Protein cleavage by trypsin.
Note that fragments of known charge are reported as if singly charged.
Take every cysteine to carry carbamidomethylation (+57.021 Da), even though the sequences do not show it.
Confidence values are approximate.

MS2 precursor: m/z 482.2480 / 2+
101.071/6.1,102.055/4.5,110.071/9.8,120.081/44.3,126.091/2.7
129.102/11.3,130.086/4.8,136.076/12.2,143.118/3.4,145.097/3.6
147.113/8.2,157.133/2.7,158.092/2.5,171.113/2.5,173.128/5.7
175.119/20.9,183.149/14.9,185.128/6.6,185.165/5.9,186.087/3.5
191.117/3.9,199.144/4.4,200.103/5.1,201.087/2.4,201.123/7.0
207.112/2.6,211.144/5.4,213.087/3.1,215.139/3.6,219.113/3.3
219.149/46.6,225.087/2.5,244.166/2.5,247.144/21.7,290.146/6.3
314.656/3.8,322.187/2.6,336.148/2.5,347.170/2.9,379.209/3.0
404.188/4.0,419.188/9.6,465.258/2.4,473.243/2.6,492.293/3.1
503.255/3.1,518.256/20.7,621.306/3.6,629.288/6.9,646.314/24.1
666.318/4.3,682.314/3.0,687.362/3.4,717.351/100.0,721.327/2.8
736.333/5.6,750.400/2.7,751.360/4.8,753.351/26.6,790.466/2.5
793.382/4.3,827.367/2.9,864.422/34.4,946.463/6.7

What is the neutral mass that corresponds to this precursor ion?
It is 962.481 Da, since (m/z − 1.00728) × 2 gives that value.

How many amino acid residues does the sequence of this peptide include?
It contains 8 residues.

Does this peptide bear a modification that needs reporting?
No, there is none to report.

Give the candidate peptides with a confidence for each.
VFAQVEDR
Estimated probability: 0.99

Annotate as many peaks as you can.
{"Q immonium": 101.07, "E immonium": 102.06, "F immonium": 120.08, "y1-NH3": 158.09, "y1": 175.12, "int. FA-CO": 191.12, "int. AQ": 200.10, "int. FA": 219.11, "a2": 219.15, "b2": 247.14, "y2": 290.15, "y5-H2O++": 314.66, "int. FAQ": 347.17, "y3": 419.19, "precursor-H2O++": 473.24, "y4": 518.26, "y5-NH3": 629.29, "y5": 646.31, "y6": 717.35, "y7": 864.42}

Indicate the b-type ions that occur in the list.
b2.

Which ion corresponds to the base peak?
Assignment for m/z 717.351: y6, i.e. the last 6 residues (AQVEDR), charge 1+.

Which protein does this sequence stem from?
Septin and tuftelin-interacting protein 1 homolog 1 (LOC104247344, A0A1U7YBX9, Nicotiana sylvestris), residues 835 to 842; it is shared, with other genes numbering 4.